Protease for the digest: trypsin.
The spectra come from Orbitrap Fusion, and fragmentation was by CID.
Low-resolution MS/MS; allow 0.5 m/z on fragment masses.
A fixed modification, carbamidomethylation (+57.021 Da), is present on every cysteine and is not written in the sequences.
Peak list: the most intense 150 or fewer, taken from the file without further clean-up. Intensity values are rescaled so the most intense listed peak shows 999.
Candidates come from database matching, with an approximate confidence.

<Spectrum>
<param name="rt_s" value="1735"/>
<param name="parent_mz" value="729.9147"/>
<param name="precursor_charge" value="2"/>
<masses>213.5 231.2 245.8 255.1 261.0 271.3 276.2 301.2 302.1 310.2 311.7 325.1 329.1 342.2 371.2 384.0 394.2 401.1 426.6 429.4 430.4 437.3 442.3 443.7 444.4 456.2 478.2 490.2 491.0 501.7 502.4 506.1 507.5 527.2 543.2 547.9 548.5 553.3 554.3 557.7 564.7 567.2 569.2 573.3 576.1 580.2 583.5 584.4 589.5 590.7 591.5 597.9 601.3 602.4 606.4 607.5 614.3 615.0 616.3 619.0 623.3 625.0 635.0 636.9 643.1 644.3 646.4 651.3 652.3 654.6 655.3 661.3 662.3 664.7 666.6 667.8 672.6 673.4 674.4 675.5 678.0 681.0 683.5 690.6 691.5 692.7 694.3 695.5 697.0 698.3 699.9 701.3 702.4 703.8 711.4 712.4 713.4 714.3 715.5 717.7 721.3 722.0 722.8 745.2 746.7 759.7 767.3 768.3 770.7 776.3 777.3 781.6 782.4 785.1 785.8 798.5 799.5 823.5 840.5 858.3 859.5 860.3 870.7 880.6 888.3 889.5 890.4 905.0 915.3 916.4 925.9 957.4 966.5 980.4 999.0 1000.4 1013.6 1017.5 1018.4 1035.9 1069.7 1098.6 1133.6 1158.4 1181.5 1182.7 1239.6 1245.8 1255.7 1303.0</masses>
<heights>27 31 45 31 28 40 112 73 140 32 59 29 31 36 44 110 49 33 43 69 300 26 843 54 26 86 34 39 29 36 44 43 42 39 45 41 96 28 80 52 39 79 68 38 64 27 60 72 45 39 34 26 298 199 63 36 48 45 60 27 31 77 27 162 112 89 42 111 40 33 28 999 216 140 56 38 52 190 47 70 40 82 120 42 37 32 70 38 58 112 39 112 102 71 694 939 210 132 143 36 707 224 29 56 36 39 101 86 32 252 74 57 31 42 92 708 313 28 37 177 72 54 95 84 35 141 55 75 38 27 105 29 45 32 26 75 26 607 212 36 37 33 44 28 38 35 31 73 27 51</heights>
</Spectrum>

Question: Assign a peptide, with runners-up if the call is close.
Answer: GRIDKLDVTSQAR, secure, 99%

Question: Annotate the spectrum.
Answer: b3-17 = 310.2, b4 = 442.3, b5-17 = 553.3, b12^2 = 643.1, y6 = 661.3, y6 M+1 = 662.3, b6 = 683.5, prec-18^2 = 721.3, b7 = 798.5, b7 M+1 = 799.5, b8-17 = 880.6, y8 = 889.5, y8 M+1 = 890.4, y9 = 1017.5, y9 M+1 = 1018.4, y11 = 1245.8

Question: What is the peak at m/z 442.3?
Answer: Ion b4 is the peak at m/z 442.3: the first 4 residues (GRID), charge 1+.